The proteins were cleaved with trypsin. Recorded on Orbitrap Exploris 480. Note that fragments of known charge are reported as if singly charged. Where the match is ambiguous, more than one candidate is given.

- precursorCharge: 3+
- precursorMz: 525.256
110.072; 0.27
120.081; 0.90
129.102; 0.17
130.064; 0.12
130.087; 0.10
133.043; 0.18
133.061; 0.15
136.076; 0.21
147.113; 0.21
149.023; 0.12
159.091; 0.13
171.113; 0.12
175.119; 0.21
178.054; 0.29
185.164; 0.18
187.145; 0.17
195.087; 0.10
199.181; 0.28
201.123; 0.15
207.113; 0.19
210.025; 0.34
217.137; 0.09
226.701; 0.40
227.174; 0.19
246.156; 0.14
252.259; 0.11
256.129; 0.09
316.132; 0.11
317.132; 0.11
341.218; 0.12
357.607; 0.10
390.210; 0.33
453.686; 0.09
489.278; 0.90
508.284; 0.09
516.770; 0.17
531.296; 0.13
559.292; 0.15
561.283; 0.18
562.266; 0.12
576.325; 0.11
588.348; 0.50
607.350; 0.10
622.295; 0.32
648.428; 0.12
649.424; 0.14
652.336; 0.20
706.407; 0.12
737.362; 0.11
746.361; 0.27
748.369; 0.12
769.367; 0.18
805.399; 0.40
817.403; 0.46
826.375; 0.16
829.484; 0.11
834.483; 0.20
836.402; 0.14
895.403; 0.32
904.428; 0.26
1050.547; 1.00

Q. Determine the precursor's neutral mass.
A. First m/z − 1.00728, then × 3: 1572.746 Da.

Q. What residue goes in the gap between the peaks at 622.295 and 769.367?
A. The residue mass of phenylalanine (F) is 147.068, which matches the gap of 147.072.

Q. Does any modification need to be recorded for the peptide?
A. The answer is yes: carbamidomethylation on C9.

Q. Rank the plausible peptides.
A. GHLQEGFGC[+57.0215]VVTNR [0.99]

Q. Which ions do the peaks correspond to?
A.
110.072: H immonium
120.081: F immonium
133.043: C(cam) immonium
175.119: y1
195.087: b2
390.210: y3
489.278: y4
588.348: y5
622.295: b6
769.367: b7
805.399: y7

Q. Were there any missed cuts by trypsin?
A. None.

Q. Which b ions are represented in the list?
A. b2, b6 and b7.